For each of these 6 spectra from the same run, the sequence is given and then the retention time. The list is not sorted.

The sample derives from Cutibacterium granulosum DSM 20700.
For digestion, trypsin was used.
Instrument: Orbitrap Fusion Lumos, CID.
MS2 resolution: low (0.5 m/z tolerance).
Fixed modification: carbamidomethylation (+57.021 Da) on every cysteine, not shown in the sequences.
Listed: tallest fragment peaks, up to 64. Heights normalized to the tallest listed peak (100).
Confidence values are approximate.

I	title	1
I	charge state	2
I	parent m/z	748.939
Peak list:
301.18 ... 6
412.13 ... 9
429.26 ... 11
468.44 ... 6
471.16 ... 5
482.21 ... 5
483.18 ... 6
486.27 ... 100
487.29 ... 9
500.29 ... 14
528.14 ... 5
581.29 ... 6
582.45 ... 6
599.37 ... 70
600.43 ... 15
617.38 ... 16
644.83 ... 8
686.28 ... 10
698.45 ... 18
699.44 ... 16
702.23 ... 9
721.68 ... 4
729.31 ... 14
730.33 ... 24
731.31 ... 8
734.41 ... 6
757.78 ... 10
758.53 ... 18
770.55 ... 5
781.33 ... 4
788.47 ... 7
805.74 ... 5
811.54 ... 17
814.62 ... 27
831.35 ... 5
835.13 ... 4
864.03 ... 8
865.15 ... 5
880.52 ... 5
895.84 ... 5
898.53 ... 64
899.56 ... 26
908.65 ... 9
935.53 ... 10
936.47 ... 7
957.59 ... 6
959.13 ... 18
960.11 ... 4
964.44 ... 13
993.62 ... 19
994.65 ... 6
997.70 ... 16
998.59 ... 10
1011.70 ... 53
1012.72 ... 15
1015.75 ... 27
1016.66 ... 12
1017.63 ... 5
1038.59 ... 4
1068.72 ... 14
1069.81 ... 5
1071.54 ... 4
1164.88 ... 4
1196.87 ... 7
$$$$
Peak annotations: 486.27 y4, 698.45 y6 +VL, 811.54 y7 +L, 997.70 y9 +VS, 1068.72 y10 +A, 1196.87 y11 +Q, 301.18 b4, 429.26 b5 +Q, 500.29 b6 +A, 686.28 b8 +VS, 1011.70 b11 +LVL, 412.13 b5-NH3, 482.21 b6-H2O, 483.18 b6-NH3, 581.29 b7-H2O, 993.62 b11-H2O, 599.37 y5 or b7, 898.53 y8 or b10, 487.29 y4+i, 998.59 y9+i, 1012.72 b11+i, 1069.81 y10+i
Possible sequences:
#1 TGAAQAVSLVLPELK (near certain)
Elution time: 63.6 minutes

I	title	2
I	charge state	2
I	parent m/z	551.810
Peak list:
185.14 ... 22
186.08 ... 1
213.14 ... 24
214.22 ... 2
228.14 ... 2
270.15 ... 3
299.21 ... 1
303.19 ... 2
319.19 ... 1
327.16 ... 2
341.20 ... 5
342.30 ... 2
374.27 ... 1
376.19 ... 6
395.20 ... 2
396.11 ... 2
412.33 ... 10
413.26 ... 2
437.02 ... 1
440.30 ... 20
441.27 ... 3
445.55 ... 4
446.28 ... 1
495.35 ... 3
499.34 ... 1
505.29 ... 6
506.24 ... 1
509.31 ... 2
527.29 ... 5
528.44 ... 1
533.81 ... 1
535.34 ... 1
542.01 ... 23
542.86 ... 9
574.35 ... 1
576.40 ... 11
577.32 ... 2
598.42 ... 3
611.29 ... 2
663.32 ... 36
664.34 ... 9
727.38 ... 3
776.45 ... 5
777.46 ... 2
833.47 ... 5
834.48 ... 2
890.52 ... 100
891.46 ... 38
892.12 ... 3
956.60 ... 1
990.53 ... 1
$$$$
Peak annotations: 319.19 y3 +TAK, 376.19 y4 +G, 505.29 y5 +E, 576.40 y6 +A, 663.32 y7 +S, 776.45 y8 +L, 833.47 y9 +G, 890.52 y10 +G, 495.35 y11^2 +V, 213.14 b2 +LV, 270.15 b3 +G, 440.30 b5 +GL, 527.29 b6 +S, 598.42 b7 +A, 727.38 b8 +E, 509.31 b6-H2O, 185.14 a2, 412.33 a5, 441.27 b5+i, 506.24 y5+i, 528.44 b6+i, 577.32 y6+i, 664.34 y7+i, 777.46 y8+i, 834.48 y9+i, 891.46 y10+i
Possible sequences:
#1 LVGGLSAEGTAK (near certain)
Elution time: 27.1 minutes

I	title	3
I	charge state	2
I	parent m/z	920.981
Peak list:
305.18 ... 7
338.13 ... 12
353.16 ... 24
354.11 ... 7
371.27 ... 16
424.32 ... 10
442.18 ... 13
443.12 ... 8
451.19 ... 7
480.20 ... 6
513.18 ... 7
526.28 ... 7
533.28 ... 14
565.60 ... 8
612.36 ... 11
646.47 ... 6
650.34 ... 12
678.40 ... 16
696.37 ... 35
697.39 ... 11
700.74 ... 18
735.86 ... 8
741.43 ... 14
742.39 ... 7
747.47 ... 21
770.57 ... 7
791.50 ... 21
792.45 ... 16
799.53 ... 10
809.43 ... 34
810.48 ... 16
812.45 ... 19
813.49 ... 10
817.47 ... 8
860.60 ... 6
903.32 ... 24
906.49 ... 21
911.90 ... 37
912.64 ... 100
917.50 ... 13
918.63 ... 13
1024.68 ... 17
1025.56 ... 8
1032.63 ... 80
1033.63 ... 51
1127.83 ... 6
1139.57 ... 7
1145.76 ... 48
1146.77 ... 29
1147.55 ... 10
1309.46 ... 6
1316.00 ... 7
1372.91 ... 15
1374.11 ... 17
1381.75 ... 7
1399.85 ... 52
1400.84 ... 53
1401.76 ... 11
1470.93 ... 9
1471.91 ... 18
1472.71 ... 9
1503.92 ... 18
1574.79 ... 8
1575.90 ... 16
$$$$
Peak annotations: 305.18 y3 +TGK, 612.36 y6 +VAH, 741.43 y7 +E, 812.45 y8 +A, 1024.68 y10 +LV, 1139.57 y11 +D, 1399.85 y13 +PY, 700.74 y13^2, 1470.93 y14 +A, 735.86 y14^2, 371.27 b3 +ELQ, 817.47 b7, 353.16 b3-H2O, 799.53 b7-H2O, 424.32 b4-H2O or y4-H2O, 442.18 y4 or b4, 911.90 p-H2O^2, 354.11 b3-H2O+i, 742.39 y7+i, 813.49 y8+i, 1025.56 y10+i, 1400.84 y13+i
Possible sequences:
#1 ELQAPYDLVAEVAHTGK (near certain)
Elution time: 60.4 minutes

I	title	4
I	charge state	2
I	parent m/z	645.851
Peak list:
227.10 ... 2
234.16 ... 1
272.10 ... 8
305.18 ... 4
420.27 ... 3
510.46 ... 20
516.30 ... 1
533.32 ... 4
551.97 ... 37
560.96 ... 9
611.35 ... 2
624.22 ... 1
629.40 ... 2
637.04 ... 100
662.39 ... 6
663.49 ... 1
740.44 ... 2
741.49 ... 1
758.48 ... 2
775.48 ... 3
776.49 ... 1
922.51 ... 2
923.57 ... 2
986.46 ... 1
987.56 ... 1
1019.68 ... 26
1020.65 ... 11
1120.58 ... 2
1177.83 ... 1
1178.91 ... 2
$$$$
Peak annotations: 234.16 y2 +SK, 305.18 y3 +A, 420.27 y4 +D, 533.32 y5 +I, 662.39 y6 +E, 775.48 y7 +L, 922.51 y8 +F, 1019.68 y9 +P, 510.46 y9^2, 1120.58 y10 +T, 560.96 y10^2, 272.10 b3 +IGT, 629.40 b6 +PFL, 551.97 y10-H2O^2, 611.35 b6-H2O, 740.44 b7-H2O, 637.04 p-H2O^2, 663.49 y6+i, 776.49 y7+i, 1020.65 y9+i
Possible sequences:
#1 IGTPFLEIDASK (near certain)
Elution time: 56.9 minutes

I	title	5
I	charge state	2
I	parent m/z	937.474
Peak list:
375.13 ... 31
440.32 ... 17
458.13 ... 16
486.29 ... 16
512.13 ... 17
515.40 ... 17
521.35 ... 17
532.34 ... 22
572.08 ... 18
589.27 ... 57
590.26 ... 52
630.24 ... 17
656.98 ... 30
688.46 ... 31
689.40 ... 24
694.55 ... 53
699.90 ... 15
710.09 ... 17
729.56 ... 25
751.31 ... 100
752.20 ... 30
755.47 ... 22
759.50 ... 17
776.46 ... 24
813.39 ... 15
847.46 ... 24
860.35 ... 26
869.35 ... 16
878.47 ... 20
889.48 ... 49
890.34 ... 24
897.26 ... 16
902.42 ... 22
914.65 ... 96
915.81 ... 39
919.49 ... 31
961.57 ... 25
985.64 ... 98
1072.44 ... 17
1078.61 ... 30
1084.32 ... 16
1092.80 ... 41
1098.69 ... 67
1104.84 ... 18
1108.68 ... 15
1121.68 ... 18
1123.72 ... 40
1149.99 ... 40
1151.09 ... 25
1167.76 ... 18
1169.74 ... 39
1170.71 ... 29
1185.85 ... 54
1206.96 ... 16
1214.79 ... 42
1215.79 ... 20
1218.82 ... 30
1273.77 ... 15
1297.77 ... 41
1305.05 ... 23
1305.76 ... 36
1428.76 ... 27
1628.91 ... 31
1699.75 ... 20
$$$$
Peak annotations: 694.55 y6, 751.31 y7 +G, 914.65 y8 +Y, 458.13 y8^2, 985.64 y9 +A, 1098.69 y10 +I, 1169.74 y11 +A, 1297.77 y12 +Q, 1428.76 y13 +M, 375.13 b3 +KDM, 776.46 b7, 889.48 b8 +I, 1123.72 b10 +AY, 1628.91 b15, 688.46 b6-NH3, 759.50 b7-NH3, 752.20 y7+i, 890.34 b8+i, 915.81 y8+i, 1170.71 y11+i
Possible sequences:
#1 KDMAMQAIAYGSVYVAR (near certain)
Elution time: 61.3 minutes

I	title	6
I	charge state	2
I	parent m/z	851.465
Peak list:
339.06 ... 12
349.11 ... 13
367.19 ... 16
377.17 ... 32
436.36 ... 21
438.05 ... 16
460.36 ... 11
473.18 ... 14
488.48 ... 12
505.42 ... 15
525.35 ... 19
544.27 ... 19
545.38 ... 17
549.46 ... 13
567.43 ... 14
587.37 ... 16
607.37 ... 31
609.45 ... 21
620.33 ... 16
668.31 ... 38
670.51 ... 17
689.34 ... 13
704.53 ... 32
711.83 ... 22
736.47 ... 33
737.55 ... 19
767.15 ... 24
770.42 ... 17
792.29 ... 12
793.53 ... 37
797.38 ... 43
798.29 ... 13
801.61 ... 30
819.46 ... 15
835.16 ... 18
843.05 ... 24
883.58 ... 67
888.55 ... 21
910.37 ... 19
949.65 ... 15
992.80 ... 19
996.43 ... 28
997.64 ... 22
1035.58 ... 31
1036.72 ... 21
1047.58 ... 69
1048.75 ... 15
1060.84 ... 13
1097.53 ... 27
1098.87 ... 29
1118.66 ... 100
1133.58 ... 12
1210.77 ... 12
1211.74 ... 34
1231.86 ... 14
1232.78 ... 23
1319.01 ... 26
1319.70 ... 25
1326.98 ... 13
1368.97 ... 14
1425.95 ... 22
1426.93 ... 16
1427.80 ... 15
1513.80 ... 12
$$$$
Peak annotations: 460.36 y4, 607.37 y5 +F, 736.47 y6 +E, 883.58 y7 +F, 996.43 y8 +L, 1097.53 y9 +T, 549.46 y9^2, 1210.77 y10 +L, 1368.97 y12 +GT, 1425.95 y13 +G, 819.46 b8, 587.37 b6-H2O, 801.61 b8-H2O, 737.55 y6+i, 1426.93 y13+i
Possible sequences:
#1 LYGGTLTLFEFTLAR (near certain)
Elution time: 78.0 minutes